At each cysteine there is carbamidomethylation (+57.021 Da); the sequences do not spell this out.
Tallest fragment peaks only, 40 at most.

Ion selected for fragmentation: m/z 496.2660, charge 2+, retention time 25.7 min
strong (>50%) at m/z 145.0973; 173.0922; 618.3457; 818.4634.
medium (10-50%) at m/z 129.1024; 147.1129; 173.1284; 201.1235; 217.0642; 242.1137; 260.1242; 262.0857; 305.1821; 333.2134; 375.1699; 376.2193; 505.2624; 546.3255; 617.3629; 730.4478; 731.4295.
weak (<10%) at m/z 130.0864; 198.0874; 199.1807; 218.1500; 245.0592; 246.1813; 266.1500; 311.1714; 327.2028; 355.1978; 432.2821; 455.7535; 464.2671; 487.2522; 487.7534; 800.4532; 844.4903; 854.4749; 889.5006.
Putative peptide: M[+15.9949]NIANVSVK
Confidence: near certain
Modifications: oxidation on M1 | Chemical formula: C41H74N12O14S | Intensity explained: 28% | Bonds covered: 8 of 8 | From protein: Aldehyde ferredoxin oxidoreductase (aor, A0AA86AMM1) | Position in protein: 168-176 | Protein's organism: Sulfurospirillum multivorans | Neutral mass: 990.517 Da
Peak identities: y1-H2O 129.1024, y1-NH3 130.0864, y1 147.1129, b2-CH4SO 198.0874, b2-NH3 245.0592, y2 246.1813, b2 262.0857, b3-CH4SO 311.1714, y3 333.2134, b3 375.1699, y4 432.2821, p-CH4SO++ 464.2671, p-NH3++ 487.7534, y5 546.3255, y6 617.3629, y7 730.4478, y8 844.4903
Likely interfering peptide: TASLIEASAK [z=2] - b2 173.0922, y2 218.1500, b3 260.1242, y3 305.1821, y4 376.2193, y5 505.2624, y6 618.3457, y7 731.4295, y8 818.4634, y9 889.5006

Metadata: Species in the dataset: Sulfurospirillum multivorans and Sulfurospirillum cavolei NBRC 109482. Sample details: material: cells; extract: crude extract, short SDS gel cleanup. Protease: trypsin. Instrument and fragmentation method: Orbitrap Fusion, HCD.